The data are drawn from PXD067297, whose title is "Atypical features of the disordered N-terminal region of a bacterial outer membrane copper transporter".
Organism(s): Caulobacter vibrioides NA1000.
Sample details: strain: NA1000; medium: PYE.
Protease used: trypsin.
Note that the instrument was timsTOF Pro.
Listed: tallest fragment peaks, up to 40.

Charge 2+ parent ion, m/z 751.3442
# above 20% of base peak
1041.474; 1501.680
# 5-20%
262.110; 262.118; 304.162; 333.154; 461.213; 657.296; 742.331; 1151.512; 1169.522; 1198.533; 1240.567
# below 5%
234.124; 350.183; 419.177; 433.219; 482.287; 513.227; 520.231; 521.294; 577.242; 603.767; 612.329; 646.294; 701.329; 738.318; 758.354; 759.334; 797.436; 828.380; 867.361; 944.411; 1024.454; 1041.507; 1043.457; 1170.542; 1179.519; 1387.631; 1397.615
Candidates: {"NFAQPWTHTDER": "almost certain, 99%"}
Modified residues: none
Formula: C66H92N20O21
Theoretical neutral mass: 1500.6746 Da
Error: -0.5 ppm
Share of listed intensity explained: 87%
Backbone bonds with an ion: 9 of 11
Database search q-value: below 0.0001
Assigned peaks:
mz,ion
234.124,a2+
262.118,b2+
304.162,y2+
333.154,b3+
433.219,a4+
461.213,b4+
520.231,y4+
657.296,y5+
738.318,internal-PWTHTD
742.331,precursor-H2O++
758.354,y6+
828.380,b7-NH3+
944.411,y7+
1024.454,y8-NH3+
1041.474,y8+
1151.512,y9-H2O+
1169.522,y9+
1198.533,b10+
1240.567,y10+
1387.631,y11+
1501.680,precursor+